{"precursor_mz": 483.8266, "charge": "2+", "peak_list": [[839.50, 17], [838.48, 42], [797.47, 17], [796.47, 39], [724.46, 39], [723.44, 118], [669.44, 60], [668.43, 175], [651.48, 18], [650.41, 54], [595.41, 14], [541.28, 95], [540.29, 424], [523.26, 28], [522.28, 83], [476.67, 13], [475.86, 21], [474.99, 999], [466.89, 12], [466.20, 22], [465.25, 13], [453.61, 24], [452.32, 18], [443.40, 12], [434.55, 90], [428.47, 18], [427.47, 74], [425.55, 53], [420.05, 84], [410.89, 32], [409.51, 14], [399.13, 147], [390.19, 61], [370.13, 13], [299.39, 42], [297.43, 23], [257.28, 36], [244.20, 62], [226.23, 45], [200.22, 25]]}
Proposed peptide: VAKKPAKPK [almost certain, 99%]
Modifications: none; Elemental formula: C45H83N13O10; Calculated mass: 965.6386 Da; Precursor error: +0.1 ppm; Explained intensity: 77%; Cleavages seen: 6 of 8; Neutral mass: 965.639 Da
Explained peaks: 226.23 y2-H2O | 244.20 y2 | 299.39 b3 | 427.47 b4 | 428.47 b4 isotope | 434.55 y8++ | 474.99 precursor-H2O++ | 522.28 y5-H2O | 540.29 y5 | 541.28 y5 isotope | 595.41 b6 | 650.41 y6-H2O | 668.43 y6 | 669.44 y6 isotope | 723.44 b7 | 724.46 b7 isotope | 796.47 y7 | 797.47 y7 isotope

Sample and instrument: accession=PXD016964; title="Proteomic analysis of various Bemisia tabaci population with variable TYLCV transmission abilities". Taxon: Bemisia tabaci. Conditions of this sample: material: whole adult insects; medium: cotton seedlings. Peptides were produced with trypsin as the protease. Instrument used: LTQ Orbitrap Velos. Fragments were measured at unit resolution, so match them within 0.5 m/z.